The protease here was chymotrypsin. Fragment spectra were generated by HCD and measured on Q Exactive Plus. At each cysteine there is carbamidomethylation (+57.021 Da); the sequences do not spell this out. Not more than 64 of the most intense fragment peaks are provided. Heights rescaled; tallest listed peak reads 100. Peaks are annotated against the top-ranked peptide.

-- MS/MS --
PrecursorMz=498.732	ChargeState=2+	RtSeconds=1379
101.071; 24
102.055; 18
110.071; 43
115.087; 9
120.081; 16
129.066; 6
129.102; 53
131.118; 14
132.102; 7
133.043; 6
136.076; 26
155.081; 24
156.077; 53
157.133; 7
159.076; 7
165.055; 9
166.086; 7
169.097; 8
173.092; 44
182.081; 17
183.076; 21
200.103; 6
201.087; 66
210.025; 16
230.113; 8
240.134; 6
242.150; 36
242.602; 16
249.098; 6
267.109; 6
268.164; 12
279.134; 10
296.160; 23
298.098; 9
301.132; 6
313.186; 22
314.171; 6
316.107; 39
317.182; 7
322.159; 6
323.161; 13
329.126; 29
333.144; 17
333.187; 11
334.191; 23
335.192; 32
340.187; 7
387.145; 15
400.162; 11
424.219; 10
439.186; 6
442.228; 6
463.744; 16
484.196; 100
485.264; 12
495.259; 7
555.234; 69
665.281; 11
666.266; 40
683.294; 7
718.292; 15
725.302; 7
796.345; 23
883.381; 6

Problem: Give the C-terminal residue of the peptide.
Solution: Histidine (H).

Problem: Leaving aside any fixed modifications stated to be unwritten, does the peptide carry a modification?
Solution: Modifications to report: none.

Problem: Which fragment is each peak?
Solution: 156.08 = y1 +H | 316.11 = y2 +C | 387.15 = y3 +A | 484.20 = y4 +P | 242.60 = y4²⁺ | 555.23 = y5 +A | 683.29 = y6 +Q | 201.09 = b2 +EA | 314.17 = b3 +L | 442.23 = b4 +Q | 298.10 = y2-H2O | 666.27 = y6-NH3 | 183.08 = b2-H2O | 296.16 = b3-H2O | 424.22 = b4-H2O | 495.26 = b5-H2O | 102.06 = a1 | 173.09 = a2 | 169.10 = internal AP | 200.10 = internal QA | 240.13 = internal APA | 242.15 = internal LQ | 313.19 = internal ALQ | 329.13 = internal PAC | 400.16 = internal APAC | 101.07 = imm. Q | 110.07 = imm. H | 133.04 = imm. C(cam)

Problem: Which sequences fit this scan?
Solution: EALQAPACH
Match confidence: very strong
Close rivals: none found

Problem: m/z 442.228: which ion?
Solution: The ion b4 accounts for m/z 442.228: the first 4 residues (EALQ), charge 1+.

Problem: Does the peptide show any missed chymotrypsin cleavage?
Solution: 1: after L3.

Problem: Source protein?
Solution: AP-2 complex subunit alpha-1 (AP2A1, O95782), residues 485 to 493; number of other genes with the same peptide: 1.

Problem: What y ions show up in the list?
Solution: y1, y2, y3, y4, y5 and y6.